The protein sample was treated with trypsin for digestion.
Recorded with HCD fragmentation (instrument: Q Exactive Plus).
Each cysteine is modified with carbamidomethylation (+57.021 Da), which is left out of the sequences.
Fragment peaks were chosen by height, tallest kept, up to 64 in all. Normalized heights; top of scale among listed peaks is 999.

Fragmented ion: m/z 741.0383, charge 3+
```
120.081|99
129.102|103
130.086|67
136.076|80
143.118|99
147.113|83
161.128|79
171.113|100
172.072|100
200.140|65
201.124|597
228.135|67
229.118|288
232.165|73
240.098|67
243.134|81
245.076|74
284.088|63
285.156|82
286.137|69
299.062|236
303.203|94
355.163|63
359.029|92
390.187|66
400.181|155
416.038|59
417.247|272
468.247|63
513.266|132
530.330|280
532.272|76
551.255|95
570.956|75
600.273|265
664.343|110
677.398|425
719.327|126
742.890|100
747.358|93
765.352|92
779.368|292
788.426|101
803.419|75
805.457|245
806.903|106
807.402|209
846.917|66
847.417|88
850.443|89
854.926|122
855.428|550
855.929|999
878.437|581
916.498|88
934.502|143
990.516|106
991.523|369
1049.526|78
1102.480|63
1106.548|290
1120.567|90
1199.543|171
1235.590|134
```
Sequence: DLGNLPPNICHPTFLGEQAK - good, 85%
Molecular formula: C98H153N27O30S
Monoisotopic mass: 2220.0997 Da
Precursor error: -3.0 ppm
Bonds covered: 8 of 19
Order taken from the database: D1-L2, P6-I9, C10-H11, P12-L15, G16-A19
Labelled peaks:
y1: 147.113
y5: 532.272
y9: 990.516
y15^2+: 854.926
b2: 229.118
b3: 286.137
b4: 400.181
b5: 513.266
b9: 934.502
y1-18: 129.102
y1-17: 130.086
y2-18: 200.140
b9-18: 916.498
a2: 201.124
internal LGN: 285.156
internal PPNICH: 719.327
F immonium: 120.081